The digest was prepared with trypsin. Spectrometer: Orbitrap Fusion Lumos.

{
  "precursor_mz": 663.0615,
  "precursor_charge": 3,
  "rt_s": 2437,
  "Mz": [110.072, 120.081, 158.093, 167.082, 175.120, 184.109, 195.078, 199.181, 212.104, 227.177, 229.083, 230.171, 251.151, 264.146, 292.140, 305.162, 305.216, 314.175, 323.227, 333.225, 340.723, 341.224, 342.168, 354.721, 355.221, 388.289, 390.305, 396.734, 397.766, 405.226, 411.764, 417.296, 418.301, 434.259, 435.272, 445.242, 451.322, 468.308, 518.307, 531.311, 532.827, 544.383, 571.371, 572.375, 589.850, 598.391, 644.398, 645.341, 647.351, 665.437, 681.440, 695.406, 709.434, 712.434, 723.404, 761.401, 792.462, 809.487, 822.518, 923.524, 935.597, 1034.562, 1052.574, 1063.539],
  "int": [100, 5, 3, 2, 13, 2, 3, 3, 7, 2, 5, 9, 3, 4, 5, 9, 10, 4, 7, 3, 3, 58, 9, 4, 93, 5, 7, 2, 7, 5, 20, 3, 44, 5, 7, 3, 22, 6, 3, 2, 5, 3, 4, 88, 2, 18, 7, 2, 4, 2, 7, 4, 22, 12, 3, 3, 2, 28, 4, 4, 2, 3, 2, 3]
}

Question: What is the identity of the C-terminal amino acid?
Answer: Lysine, written K.

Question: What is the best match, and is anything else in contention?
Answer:
1. [+304.2071]-LPGHLLENPNFK[+304.2071] (0.99)

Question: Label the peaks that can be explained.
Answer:
imm. H: 110.07
imm. F: 120.08
NP-CO internal: 184.11
LL-CO internal: 199.18
NP internal: 212.10
LL internal: 227.18
HL internal: 251.15
PGH internal: 292.14
cleaved tag: 305.22
b4^2: 355.22
a1: 390.31
y4-NH3^2: 396.73
PGHL internal: 405.23
b5^2: 411.76
b1: 418.30
y1: 451.32
b6^2: 468.31
PGHLL internal: 518.31
b7^2: 532.83
a3: 544.38
b3: 572.38
b8^2: 589.85
y2: 598.39
PGHLLE internal: 647.35
a4: 681.44
b4: 709.43
y3: 712.43
y4-NH3: 792.46
y4: 809.49
b5: 822.52
y5: 923.52
b6: 935.60
y6-H2O: 1034.56
y6: 1052.57